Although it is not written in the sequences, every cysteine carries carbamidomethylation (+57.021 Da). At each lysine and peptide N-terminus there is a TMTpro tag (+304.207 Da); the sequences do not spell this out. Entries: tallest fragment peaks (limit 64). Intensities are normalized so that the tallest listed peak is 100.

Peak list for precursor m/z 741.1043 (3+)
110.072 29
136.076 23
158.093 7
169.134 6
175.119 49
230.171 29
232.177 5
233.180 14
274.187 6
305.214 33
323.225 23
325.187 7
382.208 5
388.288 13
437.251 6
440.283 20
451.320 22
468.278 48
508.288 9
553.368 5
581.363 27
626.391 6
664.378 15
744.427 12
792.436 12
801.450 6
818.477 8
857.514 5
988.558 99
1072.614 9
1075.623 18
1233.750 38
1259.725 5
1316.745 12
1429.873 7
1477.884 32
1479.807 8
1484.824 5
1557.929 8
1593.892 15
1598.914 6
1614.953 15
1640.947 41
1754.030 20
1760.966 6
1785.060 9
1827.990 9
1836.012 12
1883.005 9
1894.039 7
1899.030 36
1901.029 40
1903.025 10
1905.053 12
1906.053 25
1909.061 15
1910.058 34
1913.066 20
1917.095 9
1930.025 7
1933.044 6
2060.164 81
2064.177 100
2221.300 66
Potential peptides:
1. YIYGKPVQGVAYVR 0.99
Formula: C93[13C]14H167N21[15N]4O25 | Precursor error: -0.2 ppm | Share of listed intensity explained: 49% | Bond coverage: 12 of 13 | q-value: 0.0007
Assignments: 988.558 (y9), 2221.300 (prec), 175.119 (y1), 468.278 (b1), 1640.947 (y12), 1233.750 (b5), 305.214 (intact tag), 1477.884 (y11), 581.363 (b2), 136.076 (imm. Y), 440.283 (a1), 1754.030 (y13), 664.378 (y6), 1614.953 (b9), 744.427 (b3), 792.436 (y7), 508.288 (y4), 1785.060 (b11), 1557.929 (b8), 1429.873 (b7), 325.187 (internal-PVQ), 158.093 (y1-17), 801.450 (b4), 437.251 (y3), 274.187 (y2), 857.514 (b10(2+)), 382.208 (internal-PVQG), 553.368 (a2)

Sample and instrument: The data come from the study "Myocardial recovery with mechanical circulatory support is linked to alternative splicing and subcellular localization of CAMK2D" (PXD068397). The sample was sourced from Homo sapiens. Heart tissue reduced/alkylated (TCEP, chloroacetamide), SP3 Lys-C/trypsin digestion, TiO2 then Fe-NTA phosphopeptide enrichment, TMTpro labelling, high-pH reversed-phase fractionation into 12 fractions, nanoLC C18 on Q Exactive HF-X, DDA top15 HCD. Digestion was done with trypsin. MS instrument: Q Exactive HF-X. Fragment peaks have been charge-reduced to 1+ wherever their charge could be determined.